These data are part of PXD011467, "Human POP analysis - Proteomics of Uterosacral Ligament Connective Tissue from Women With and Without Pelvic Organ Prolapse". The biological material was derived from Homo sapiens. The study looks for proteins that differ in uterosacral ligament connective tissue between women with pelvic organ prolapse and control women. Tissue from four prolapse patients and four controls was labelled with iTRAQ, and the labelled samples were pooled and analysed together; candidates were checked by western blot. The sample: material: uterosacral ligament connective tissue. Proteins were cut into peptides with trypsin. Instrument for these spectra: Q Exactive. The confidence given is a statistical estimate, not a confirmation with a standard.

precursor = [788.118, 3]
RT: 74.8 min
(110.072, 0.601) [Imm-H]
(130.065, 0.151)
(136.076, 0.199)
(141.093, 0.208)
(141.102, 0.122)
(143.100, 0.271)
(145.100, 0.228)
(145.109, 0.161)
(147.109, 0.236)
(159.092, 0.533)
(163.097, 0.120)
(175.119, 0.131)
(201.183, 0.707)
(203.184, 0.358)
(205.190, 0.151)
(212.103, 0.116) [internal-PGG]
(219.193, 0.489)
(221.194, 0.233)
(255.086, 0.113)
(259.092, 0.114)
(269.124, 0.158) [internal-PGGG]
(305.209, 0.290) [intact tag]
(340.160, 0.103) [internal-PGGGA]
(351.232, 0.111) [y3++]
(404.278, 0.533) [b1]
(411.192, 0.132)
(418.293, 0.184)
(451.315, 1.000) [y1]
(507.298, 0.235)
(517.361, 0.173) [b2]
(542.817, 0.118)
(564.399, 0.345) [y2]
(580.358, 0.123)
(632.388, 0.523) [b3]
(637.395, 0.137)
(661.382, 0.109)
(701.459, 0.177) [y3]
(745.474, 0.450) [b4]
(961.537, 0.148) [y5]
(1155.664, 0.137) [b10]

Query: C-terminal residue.
Lysine, i.e. K.

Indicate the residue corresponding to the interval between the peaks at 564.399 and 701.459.
The spacing of 137.060 matches histidine (H), whose residue mass is 137.059.

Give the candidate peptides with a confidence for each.
[+304.2054]-VIDLPGGGAAFVMEHLK[+304.2054] (99%)

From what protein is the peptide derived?
Fructosamine-3-kinase (FN3K, Q9H479), residues 76 to 92.

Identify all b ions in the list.
b1, b2, b3, b4 and b10.